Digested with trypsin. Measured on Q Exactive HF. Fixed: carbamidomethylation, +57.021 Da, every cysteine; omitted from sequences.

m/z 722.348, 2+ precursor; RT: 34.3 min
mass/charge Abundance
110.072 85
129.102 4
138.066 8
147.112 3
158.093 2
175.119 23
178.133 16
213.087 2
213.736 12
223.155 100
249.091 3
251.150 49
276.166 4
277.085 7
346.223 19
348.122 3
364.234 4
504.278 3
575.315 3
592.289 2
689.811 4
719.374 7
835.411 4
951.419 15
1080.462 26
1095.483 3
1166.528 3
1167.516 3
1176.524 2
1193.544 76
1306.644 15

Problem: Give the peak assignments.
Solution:
m/z 175.12: y1
m/z 504.28: y4
m/z 575.32: y5
m/z 951.42: y8
m/z 1080.46: y9
m/z 1193.54: y10
m/z 251.15: b2
m/z 364.23: b3
m/z 158.09: y1-NH3
m/z 1176.52: y10-NH3
m/z 346.22: b3-H2O
m/z 223.16: a2
m/z 110.07: Imm-H

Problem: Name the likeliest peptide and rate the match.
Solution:
1. HIIESCEASLER (99%)

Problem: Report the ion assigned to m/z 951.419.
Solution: The ion observed at m/z 951.419 is y8. It represents the last 8 residues (SCEASLER), charge 1+.

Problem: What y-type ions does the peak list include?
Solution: y1, y4, y5, y8, y9 and y10.

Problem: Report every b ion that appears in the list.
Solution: b2 and b3.